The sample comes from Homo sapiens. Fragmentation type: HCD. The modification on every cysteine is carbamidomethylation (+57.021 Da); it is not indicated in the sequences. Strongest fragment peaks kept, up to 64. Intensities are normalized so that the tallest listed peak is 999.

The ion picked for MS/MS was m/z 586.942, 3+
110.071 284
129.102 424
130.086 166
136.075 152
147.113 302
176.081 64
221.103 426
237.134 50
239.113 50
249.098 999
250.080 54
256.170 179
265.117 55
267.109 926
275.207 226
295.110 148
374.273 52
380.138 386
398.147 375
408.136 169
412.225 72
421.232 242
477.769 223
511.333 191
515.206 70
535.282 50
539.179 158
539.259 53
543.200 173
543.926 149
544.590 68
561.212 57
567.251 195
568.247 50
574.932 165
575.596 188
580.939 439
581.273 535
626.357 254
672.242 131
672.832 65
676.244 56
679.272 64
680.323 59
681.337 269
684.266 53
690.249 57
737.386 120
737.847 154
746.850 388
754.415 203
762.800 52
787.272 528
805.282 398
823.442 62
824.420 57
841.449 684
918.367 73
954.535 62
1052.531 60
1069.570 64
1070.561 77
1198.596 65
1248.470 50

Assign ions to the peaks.
y1 +K: 147.113
y2 +K: 275.207
y3 +V: 374.273
y4 +H: 511.333
y4 2+: 256.170
y5 +D: 626.357
y6 +Q: 754.415
y7 +S: 841.449
y7 2+: 421.232
y8 +I: 954.535
y8 2+: 477.769
y9 +D: 1069.570
y9 2+: 535.282
y10 +E: 1198.596
y11 2+ +Y: 681.337
y12 2+ +M: 746.850
y13 3+ +H: 543.926
b2 +EH: 267.109
b3 +M: 398.147
b4 +Y: 561.212
b5 +E: 690.249
b6 +D: 805.282
b7 +I: 918.367
b10 +SQD: 1248.470
y1-H2O: 129.102
y1-NH3: 130.086
y6-NH3: 737.386
y7-H2O: 823.442
y7-NH3: 824.420
y7-H2O 2+: 412.225
y9-NH3: 1052.531
y11-NH3 2+: 672.832
y12-H2O 2+: 737.847
b2-H2O: 249.098
b3-H2O: 380.138
b4-H2O: 543.200
b5-H2O: 672.242
b6-H2O: 787.272
b11-H2O 2+: 684.266
a2: 239.113
precursor-H2O 3+: 580.939
precursor-NH3 3+: 581.273
int. HV: 237.134
int. MY: 295.110
int. YED: 408.136
int. MYED: 539.179
immonium H: 110.071
immonium Y: 136.075

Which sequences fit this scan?
EHMYEDISQDHVKK
Match confidence: confident
Also possible: none